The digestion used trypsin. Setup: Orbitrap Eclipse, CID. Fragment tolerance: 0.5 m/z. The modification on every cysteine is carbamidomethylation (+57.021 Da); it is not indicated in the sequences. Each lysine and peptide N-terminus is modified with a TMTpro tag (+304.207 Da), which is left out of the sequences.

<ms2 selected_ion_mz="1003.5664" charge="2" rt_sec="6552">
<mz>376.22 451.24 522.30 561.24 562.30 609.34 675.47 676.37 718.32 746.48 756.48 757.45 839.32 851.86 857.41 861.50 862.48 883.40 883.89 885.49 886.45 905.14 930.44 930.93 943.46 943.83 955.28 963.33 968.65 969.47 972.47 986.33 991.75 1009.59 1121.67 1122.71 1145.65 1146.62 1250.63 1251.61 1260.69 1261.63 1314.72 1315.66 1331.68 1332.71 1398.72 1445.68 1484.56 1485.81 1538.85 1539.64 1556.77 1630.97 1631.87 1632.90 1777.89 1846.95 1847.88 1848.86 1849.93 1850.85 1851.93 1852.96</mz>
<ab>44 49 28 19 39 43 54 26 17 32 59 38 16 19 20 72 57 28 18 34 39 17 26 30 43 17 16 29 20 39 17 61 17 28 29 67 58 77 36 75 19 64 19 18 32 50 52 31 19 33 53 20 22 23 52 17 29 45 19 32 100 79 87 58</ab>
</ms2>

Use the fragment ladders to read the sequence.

In neutral form, the 2+ precursor at m/z 1003.5664 has a mass of 2005.118 Da.

Here is the y series, read from the C-terminus and starting from water plus a proton (19.018):
y1 451.24: +432.22 = K(+304.21)
y2 522.30: +71.06 = A
y3 609.34: +87.04 = S
y4 756.48: +147.14 = F
y5 885.49: +129.01 = E
y7 1145.65: +260.16 = a gap that may be E + M, or F + L/I, or L/I + M(+15.99), or P + Y (this step gives no order)
y8 1260.69: +115.04 = D
y9 1331.68: +70.99 = A
y11 1630.97: +299.29 = a gap that may be L/I + W (this step gives no order)
Gap from the last y ion to MH+: 375.16 = A with the terminal +304.21

b ladder, read from the N-terminal end, beginning with a proton (1.007):
b1 376.22: +375.21 = A with the terminal +304.21
b2 562.30: +186.08 = W
b3 675.47: +113.17 = L/I
b4 746.48: +71.01 = A
b5 861.50: +115.02 = D
b7 1121.67: +260.17 = a gap that may be E + M, or F + L/I, or L/I + M(+15.99), or P + Y (this step gives no order)
b8 1250.63: +128.96 = E

From these steps alone: AWLAD<260.17>EFSAK. Any L could be I.

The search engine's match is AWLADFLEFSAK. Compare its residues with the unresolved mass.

- FL: calculated 260.152, observed 260.17
Peptide mass: 2005.117 Da (calculated).

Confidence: secure
Peak annotations:
376.22 → b1
451.24 → y1
522.30 → y2
562.30 → b2
609.34 → y3
675.47 → b3
676.37 → b3 13C
746.48 → b4
756.48 → y4
861.50 → b5
885.49 → y5
1121.67 → b7
1145.65 → y7
1250.63 → b8
1260.69 → y8
1314.72 → y9-NH3
1315.66 → y9-NH3 13C
1331.68 → y9
1630.97 → y11